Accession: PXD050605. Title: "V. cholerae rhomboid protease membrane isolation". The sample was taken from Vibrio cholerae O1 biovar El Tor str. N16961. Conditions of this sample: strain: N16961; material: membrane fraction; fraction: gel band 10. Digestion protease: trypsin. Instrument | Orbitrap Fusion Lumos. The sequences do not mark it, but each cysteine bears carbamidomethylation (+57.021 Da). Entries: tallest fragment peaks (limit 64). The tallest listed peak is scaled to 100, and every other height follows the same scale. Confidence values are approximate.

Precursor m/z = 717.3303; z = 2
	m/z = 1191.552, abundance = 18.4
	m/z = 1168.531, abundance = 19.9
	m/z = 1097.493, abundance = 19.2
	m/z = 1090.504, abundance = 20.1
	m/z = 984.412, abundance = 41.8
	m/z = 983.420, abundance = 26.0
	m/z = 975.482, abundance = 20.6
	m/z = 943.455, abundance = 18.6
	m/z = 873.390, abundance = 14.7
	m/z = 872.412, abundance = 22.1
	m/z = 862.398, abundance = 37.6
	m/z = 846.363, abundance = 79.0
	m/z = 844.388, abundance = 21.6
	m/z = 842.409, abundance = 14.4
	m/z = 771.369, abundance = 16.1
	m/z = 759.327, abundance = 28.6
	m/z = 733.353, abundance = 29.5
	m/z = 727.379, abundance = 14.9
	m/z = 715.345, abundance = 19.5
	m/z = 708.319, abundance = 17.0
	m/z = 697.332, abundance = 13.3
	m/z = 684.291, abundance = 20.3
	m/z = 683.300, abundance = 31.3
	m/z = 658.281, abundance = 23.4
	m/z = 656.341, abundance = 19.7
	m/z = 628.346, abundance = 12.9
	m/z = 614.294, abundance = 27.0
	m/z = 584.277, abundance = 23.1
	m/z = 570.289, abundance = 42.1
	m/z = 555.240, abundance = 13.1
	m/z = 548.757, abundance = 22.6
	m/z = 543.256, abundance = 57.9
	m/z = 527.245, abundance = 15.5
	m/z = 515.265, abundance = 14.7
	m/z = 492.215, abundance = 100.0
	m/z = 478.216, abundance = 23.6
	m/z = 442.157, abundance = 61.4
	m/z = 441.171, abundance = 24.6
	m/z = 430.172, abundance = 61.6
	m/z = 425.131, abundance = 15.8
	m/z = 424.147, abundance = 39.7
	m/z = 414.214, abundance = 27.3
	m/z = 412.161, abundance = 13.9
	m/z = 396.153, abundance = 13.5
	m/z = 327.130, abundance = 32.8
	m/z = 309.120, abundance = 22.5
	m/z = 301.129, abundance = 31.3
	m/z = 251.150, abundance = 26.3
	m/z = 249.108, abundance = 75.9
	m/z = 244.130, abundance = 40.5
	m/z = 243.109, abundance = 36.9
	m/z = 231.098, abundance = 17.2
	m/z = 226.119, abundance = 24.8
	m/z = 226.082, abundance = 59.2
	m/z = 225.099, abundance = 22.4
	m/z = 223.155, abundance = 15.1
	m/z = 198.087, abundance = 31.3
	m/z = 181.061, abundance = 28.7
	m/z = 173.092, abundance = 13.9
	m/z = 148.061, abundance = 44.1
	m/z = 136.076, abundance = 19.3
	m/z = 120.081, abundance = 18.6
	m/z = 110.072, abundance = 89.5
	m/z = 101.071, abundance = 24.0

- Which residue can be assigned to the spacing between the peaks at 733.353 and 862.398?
  Measured gap 129.045 versus residue mass 129.043: a match to glutamate (E).

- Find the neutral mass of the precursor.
  Subtract 1.00728 from the m/z and multiply the result by 2: 1432.646 Da.

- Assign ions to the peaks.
  148.061 y1, 249.108 y2, 570.289 y5, 733.353 y6, 862.398 y7, 975.482 y8, 1090.504 y9, 1191.552 y10, 243.109 b2, 231.098 y2-H2O, 715.345 y6-H2O, 844.388 y7-H2O, 225.099 b2-H2O, 226.082 b2-NH3, 327.130 b3-NH3, 441.171 b4-H2O, 442.157 b4-NH3, 555.240 b5-NH3, 683.300 b6-H2O, 684.291 b6-NH3, 846.363 b7-H2O, 983.420 b8-H2O, 984.412 b8-NH3, 492.215 b8-H2O++, 1097.493 b9-NH3, 548.757 b9-H2O++, 1168.531 b10-NH3, 584.277 b10-H2O++, 101.071 a1, 708.319 prec-H2O++, 173.092 AT internal, 223.155 HI-CO internal, 251.150 HI internal, 301.129 YH internal, 412.161 EYH-H2O internal, 414.214 YHI internal, 430.172 EYH internal, 543.256 IEYH internal, 110.072 imm. H, 136.076 imm. Y

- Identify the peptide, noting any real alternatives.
  QNTDIEYHIATE
ID confidence: 99%

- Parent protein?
  Periplasmic chaperone PpiD (VC_1918, Q9KQT0), residues 608 to 619.

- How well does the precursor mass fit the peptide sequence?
  Calc. m/z 717.3308, error -0.7 ppm.

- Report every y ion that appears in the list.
  y1, y2, y5, y6, y7, y8, y9 and y10.